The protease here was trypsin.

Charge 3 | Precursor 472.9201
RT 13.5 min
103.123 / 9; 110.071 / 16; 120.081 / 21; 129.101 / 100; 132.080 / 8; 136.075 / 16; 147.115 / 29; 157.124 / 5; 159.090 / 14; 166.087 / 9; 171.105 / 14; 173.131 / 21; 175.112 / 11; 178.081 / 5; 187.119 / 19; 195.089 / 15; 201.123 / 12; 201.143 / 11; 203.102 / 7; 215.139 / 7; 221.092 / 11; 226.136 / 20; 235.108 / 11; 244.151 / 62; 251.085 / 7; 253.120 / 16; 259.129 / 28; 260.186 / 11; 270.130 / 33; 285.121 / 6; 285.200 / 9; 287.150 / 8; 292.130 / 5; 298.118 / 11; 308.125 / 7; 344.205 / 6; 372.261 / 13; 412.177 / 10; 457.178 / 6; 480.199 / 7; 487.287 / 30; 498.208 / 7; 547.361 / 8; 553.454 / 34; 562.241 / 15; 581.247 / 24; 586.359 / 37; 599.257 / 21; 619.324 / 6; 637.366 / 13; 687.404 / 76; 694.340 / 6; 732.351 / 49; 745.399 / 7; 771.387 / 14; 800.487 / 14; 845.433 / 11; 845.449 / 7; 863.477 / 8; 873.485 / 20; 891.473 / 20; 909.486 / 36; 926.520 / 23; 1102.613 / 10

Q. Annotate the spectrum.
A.
y1-H2O: 129.101
y1: 147.115
Imm-W: 159.090
y4++: 244.151
a2: 287.150
b2-NH3: 298.118
y6++: 344.205
y3: 372.261
y4: 487.287
b5-H2O: 498.208
y5: 586.359
b6-H2O: 599.257
y6: 687.404
y7: 800.487
y11: 1102.613

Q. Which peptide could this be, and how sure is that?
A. QWGGSTLTVDKPK (very high)

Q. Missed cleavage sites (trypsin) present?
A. No.

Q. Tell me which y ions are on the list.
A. y1, y3, y4, y5, y6, y7 and y11.

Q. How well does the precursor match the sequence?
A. By calculation the m/z is 472.9209, which means an error of -1.7 ppm.

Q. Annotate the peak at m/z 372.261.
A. The identity of the m/z 372.261 peak is y3: the last 3 residues (KPK), charge 1+.